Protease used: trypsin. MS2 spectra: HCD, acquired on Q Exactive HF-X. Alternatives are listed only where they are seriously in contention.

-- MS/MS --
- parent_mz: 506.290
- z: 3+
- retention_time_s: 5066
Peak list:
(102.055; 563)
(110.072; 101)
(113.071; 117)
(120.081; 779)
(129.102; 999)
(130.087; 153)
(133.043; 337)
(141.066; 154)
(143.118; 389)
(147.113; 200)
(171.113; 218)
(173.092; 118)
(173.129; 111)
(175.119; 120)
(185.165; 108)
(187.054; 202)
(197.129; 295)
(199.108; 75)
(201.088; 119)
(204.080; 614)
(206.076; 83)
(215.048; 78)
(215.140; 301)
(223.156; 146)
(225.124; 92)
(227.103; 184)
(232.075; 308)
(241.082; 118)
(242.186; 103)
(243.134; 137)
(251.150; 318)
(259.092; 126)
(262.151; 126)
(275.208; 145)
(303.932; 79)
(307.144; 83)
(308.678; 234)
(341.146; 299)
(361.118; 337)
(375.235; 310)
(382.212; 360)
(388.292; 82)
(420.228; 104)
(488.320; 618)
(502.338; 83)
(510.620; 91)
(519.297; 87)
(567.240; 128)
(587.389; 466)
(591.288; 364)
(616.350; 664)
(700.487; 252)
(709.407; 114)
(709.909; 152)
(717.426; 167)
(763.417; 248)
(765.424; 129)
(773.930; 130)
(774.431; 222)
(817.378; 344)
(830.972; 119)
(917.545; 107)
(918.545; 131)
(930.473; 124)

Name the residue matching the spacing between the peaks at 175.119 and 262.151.
The gap comes to 87.032. The residue that fits is serine (S), residue mass 87.032.

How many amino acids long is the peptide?
Its length is 14 residues.

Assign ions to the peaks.
ion	m/z
immonium E	102.055
immonium H	110.072
y1	175.119
a2	223.156
b2	251.150
y2	262.151
internal PGAD	341.146
y3	375.235
y4	488.320
internal PGADPE	567.240
y5	587.389
b6	591.288
b8	817.378
b9	930.473

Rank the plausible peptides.
HLPGADPELVLLSR
Probability correct: 99%
Close rivals: none close

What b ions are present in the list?
b2, b6, b8 and b9.

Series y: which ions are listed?
y1, y2, y3, y4 and y5.